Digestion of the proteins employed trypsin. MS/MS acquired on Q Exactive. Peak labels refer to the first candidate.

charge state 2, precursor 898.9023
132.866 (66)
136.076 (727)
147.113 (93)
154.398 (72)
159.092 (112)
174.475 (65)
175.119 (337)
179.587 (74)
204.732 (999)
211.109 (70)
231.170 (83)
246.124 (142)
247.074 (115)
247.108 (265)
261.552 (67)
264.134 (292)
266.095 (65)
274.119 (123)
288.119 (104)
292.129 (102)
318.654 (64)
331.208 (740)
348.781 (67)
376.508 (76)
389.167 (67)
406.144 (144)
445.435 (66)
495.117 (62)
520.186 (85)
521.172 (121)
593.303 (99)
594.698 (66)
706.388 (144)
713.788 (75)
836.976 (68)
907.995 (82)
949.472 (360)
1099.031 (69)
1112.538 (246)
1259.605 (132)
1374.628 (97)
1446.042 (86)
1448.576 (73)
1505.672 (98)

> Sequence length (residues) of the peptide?
The peptide is 14 residues long.

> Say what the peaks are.
y1 +R = 175.119, y3 +GV = 331.208, y5 +FD = 593.303, y6 +L = 706.388, y8 +DQ = 949.472, y9 +Y = 1112.538, y10 +F = 1259.605, y11 +D = 1374.628, y12 +M = 1505.672, b2 +QY = 292.129, b2-H2O = 274.119, b3-NH3 = 406.144, b4-H2O = 520.186, b4-NH3 = 521.172, b11-H2O = 1448.576, a2 = 264.134, internal MD = 247.074, Imm-Y = 136.076

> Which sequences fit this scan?
QYMDFYDQLFDGVR (confidence 0.99)

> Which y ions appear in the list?
y1, y3, y5, y6, y8, y9, y10, y11 and y12.

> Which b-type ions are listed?
b2.

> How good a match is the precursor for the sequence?
The theoretical value, m/z 898.9011, yields a relative error of +1.4 ppm.

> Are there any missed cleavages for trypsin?
Missed cleavages: none.